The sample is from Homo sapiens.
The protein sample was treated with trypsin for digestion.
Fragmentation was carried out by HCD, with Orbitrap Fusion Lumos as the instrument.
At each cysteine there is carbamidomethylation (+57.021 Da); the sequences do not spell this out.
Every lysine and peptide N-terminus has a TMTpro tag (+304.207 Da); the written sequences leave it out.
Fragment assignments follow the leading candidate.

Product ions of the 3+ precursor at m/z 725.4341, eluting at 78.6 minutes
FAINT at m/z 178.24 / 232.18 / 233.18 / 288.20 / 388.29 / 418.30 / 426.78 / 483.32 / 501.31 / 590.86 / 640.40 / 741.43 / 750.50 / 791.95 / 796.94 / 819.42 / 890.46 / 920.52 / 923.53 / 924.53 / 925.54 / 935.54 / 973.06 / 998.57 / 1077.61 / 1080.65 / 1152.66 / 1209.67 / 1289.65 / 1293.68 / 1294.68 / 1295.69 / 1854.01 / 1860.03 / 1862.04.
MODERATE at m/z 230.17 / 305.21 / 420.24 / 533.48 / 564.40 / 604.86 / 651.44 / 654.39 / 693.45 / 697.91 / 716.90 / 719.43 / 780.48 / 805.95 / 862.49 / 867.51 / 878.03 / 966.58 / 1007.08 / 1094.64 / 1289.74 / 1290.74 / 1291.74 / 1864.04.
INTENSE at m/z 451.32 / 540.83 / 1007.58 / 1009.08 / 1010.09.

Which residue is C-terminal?
It is lysine (K).

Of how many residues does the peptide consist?
It has 11 residues.

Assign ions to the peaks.
451.32 y1 +K
564.40 y2 +I
693.45 y3 +E
780.48 y4 +S
867.51 y5 +S
966.58 y6 +V
1094.64 y7 +Q
1209.67 y8 +D
878.03 y10++ +KL
420.24 b1 +D
426.78 b2++ +K
483.32 b3++ +L
1080.65 b4 +D
540.83 b4++
604.86 b5++ +Q
654.39 b6++ +V
697.91 b7++ +S
741.43 b8++ +S
805.95 b9++ +E
862.49 b10++ +I
1077.61 y7-NH3
796.94 b9-H2O++
719.43 prec-H2O+++
305.21 intact tag

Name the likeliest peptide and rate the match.
DKLDQVSSEIK, probability 99%

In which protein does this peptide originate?
Very-long-chain 3-oxoacyl-CoA reductase (HSD17B12, Q53GQ0), residues 85 to 95.

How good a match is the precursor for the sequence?
That is an error of +1.3 ppm, since the calculated m/z is 725.4331.

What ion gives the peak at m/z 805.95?
The peak at m/z 805.95 is the ion b9++, which here means the first 9 residues (DKLDQVSSE), charge 2+.

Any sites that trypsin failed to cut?
Number missed: 1, directly after K2.